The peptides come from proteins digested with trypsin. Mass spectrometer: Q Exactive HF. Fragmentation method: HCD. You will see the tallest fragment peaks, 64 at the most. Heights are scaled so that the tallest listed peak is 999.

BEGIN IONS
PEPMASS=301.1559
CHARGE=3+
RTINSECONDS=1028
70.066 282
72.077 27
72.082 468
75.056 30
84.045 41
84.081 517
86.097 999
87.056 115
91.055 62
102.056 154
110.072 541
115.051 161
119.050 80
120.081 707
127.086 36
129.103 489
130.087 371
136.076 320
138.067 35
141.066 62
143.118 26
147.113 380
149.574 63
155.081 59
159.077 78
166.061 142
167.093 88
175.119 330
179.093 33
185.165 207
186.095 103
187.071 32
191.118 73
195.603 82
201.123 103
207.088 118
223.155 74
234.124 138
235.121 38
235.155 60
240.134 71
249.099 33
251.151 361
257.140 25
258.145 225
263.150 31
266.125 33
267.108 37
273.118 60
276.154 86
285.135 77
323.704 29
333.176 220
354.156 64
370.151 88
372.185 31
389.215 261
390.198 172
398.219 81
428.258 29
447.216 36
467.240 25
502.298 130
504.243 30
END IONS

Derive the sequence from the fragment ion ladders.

The precursor appears at m/z 301.1559 with charge 3+; its neutral mass is 900.446 Da.

For the y series, read from the C-terminus and start from water plus a proton (19.018):
y1 147.113: +128.095 = K
y2 276.154: +129.041 = E
y3 333.176: +57.022 = G
y4 390.198: +57.022 = G
y5 447.216: +57.018 = G
y6 504.243: +57.027 = G
Mass difference, last y ion to MH+: 397.21 = a gap (residues unknown)

b ions in order from the N-terminus, measured from a proton (1.007):
b2 251.151: +250.144 = a gap that could be H + L/I
b3 398.219: +147.068 = F

Sequence with mass gaps: <gap 250.144>FGGGGEK.

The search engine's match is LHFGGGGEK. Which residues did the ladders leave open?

250.144 Da is LH, whose residues add up to 250.143.
Whole peptide: calculated 900.445 Da, measured 900.446.

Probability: 0.99
Identified fragments: 84.045 = imm E-H2O; 84.081 = imm K-NH3; 86.097 = imm L/I; 87.056 = internal-GG-CO; 102.056 = imm E; 110.072 = imm H; 115.051 = internal-GG; 120.081 = imm F; 129.103 = y1-H2O; 130.087 = y1-NH3; 147.113 = y1; 159.077 = internal-GE-CO; 167.093 = y3 2+; 187.071 = internal-GE; 195.603 = y4 2+; 223.155 = a2; 251.151 = b2; 257.140 = internal-HF-CO; 258.145 = y2-H2O; 276.154 = y2; 285.135 = internal-HF; 333.176 = y3; 372.185 = y4-H2O; 390.198 = y4; 398.219 = b3; 447.216 = y5; 504.243 = y6